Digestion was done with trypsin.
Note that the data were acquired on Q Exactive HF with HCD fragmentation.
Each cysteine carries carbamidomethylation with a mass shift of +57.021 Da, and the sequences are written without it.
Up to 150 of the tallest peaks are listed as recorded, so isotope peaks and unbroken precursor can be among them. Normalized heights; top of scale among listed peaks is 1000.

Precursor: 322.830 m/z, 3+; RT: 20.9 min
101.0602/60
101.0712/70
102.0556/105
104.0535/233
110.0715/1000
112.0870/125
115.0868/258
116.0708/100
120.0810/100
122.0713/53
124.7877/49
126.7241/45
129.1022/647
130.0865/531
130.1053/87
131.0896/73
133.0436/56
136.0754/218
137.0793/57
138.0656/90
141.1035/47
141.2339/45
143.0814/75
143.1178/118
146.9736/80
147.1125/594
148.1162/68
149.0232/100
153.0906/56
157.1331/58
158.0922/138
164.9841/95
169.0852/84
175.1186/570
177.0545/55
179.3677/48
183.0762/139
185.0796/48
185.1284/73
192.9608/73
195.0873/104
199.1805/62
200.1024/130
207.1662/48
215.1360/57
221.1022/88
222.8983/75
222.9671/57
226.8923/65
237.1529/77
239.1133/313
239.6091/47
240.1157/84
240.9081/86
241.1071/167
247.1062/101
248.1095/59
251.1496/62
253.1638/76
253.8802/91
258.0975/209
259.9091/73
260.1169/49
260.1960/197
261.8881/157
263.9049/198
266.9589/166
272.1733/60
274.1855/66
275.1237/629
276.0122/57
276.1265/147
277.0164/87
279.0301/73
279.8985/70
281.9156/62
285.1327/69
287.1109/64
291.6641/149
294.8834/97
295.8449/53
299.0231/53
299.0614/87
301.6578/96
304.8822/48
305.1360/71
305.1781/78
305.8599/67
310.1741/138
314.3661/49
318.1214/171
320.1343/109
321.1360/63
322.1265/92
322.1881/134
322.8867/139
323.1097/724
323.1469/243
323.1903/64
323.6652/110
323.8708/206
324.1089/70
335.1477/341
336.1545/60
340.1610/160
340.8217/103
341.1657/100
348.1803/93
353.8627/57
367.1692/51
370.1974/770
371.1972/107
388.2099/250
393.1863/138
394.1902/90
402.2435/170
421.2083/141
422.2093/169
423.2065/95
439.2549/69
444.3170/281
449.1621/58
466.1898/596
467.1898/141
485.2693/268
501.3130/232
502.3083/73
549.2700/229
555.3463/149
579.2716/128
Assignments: 175.1186 = y1, 335.1477 = y2, 466.1898 = y3, 579.2716 = y4, 275.1237 = b2, 138.0656 = b2++, 388.2099 = b3, 251.1496 = b4++, 158.0922 = y1-NH3, 318.1214 = y2-NH3, 449.1621 = y3-NH3, 370.1974 = b3-H2O, 104.0535 = M immonium, 110.0715 = H immonium, 112.0870 = R-NH3 immonium, 133.0436 = C(cam) immonium, 276.1265 = b2 13C, 336.1545 = y2 13C, 371.1972 = b3-H2O 13C, 467.1898 = y3 13C
Candidate sequences:
* HHLLMCR	high, 98%
Calculated mass: 965.4688 Da; Explained intensity: 30%; Bonds covered: 5 of 6; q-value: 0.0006; Precursor neutral mass: 965.468 Da; Order not fixed by the main ion series: none